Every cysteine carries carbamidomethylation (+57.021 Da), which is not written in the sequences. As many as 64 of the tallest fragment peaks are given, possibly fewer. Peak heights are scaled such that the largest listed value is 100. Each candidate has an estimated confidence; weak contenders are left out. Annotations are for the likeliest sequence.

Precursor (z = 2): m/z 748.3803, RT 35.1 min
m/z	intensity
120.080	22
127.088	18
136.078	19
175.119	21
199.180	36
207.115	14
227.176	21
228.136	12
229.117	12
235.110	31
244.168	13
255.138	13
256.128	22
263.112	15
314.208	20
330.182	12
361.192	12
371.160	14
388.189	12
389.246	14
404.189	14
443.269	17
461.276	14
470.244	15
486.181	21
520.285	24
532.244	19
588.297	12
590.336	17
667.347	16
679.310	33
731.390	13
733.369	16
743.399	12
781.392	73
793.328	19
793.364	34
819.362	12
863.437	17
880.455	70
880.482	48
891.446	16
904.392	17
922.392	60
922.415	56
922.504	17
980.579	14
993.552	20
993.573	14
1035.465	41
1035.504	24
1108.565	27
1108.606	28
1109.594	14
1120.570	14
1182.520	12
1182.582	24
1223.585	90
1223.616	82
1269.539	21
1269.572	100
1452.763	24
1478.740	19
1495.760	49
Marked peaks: 120.080 immonium F, 175.119 y1, 199.180 a2, 227.176 b2, 314.208 b3, 404.189 y3, 443.269 b4-H2O, 461.276 b4, 532.244 y4, 679.310 y5, 793.364 y6, 904.392 y7-H2O, 922.392 y7, 1035.504 y8, 1269.572 y10, 1495.760 parent
Sequence: LISFLENFQNDR (very high, 99%)
Formula: C67H102N18O21
Calculated mass: 1494.7467 Da
Precursor error: -0.4 ppm
Matched intensity: 30%
Bonds covered: 9 of 11
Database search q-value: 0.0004
Residues whose order the peaks leave open: N10-D11

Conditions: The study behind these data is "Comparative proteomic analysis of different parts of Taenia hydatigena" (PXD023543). Sample species: Taenia hydatigena. Cyst parts ground in liquid nitrogen with protease inhibitors, centrifuged, filtered; SDS-PAGE, gel bands in-gel digested; nanoLC-MS/MS on LTQ Orbitrap Velos, DDA top 8, HCD; Mascot search against Taenia solium database, iBAQ label-free quantification. The digesting enzyme was trypsin.